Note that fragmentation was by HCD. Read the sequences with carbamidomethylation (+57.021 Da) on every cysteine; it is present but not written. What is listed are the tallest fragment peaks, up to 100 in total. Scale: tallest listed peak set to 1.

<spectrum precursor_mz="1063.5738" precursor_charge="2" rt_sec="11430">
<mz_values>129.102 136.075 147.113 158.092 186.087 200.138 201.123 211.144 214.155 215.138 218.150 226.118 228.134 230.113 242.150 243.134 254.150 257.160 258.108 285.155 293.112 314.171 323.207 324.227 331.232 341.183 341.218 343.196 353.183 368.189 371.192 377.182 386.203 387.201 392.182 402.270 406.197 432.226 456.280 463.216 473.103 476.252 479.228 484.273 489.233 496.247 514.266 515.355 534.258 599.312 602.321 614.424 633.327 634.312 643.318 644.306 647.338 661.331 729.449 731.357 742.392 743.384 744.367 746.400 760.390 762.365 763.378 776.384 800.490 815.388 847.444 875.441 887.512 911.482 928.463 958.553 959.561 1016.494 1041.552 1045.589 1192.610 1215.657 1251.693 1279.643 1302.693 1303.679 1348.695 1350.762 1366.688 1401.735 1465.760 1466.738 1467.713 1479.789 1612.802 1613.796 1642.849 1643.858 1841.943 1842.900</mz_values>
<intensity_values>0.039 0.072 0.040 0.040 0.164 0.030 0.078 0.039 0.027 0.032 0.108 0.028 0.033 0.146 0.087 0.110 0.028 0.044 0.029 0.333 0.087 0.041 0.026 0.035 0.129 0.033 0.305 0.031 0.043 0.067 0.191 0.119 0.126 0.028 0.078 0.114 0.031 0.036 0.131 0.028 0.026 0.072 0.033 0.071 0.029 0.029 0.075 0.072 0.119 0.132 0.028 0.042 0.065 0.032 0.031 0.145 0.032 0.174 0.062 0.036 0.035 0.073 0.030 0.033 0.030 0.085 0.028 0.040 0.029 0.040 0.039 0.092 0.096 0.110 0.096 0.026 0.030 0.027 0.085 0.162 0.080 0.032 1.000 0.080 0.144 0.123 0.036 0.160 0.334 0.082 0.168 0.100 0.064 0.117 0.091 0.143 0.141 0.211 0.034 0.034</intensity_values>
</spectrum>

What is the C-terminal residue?
K (lysine).

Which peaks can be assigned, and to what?
129.102 y1-H2O
136.075 Imm-Y
147.113 y1
215.138 a2
242.150 int(AGI)
243.134 b2
258.108 int(EAG)
314.171 b3
323.207 y3-H2O
324.227 int(PII)
341.218 y3
343.196 a4
353.183 b4-H2O
371.192 b4
392.182 int(YEV)
406.197 int(IYE)
456.280 a5
463.216 int(GIYE)
484.273 b5
489.233 int(YEVP)
599.312 y6
647.338 b6
776.384 b7
815.388 y8
875.441 b8
928.463 y9
1041.552 y10
1251.693 y12
1350.762 y13
1479.789 y14
1642.849 y15
1643.858 y15 isotope

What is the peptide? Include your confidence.
#1 LEAGIYEVPIIITDSGNPPK - 99%
Probably mixed in: NAVTQFVSSM(+15.99)SASADVLALAK (2+), giving b2 186.087, y2 218.150, b3 285.155, y3 331.232, b4 386.203, y4 402.270, y5 515.355, y6 614.424, b6 661.331, y7 729.449, y8 800.490, y9 887.512, y10 958.553, y11 1045.589, y14 1366.688, y15 1465.760